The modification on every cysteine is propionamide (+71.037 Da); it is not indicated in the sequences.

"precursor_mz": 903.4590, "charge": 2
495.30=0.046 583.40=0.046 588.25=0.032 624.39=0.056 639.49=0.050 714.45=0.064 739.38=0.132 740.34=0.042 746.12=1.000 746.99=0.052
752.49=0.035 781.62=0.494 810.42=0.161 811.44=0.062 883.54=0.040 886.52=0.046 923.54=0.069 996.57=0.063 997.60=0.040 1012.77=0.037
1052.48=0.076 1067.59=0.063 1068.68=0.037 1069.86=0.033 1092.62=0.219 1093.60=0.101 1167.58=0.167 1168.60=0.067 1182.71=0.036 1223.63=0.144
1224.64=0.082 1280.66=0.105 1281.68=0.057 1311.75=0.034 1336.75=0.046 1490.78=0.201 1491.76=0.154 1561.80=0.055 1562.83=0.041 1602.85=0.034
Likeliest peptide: GLDALIMPSIAEESFGR
Confidence: 90%
Modified residues: none; Theoretical neutral mass: 1804.9029 Da; Backbone bonds with an ion: 3 of 16; Order not shown by the fragments: G1-L5, P8-R17
Fragment ions:
ion	m/z
b6	583.40
b7	714.45
y10	1092.62
y10 M+1	1093.60
y11	1223.63
y11 M+1	1224.64
y12	1336.75

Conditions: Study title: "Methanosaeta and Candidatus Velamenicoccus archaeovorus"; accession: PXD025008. The sample: run type: fraction series; organism: Methanosaeta and Candidatus Velamenicoccus archaeovorus (enrichment culture); material: cells; medium: methanogenic medium with limonene as carbon source; fraction: gel slice 01. The proteins were cleaved with trypsin. Tandem mass spectra were obtained on LTQ Orbitrap Velos by means of CID fragmentation. Fragment m/z values are accurate only to about 0.5.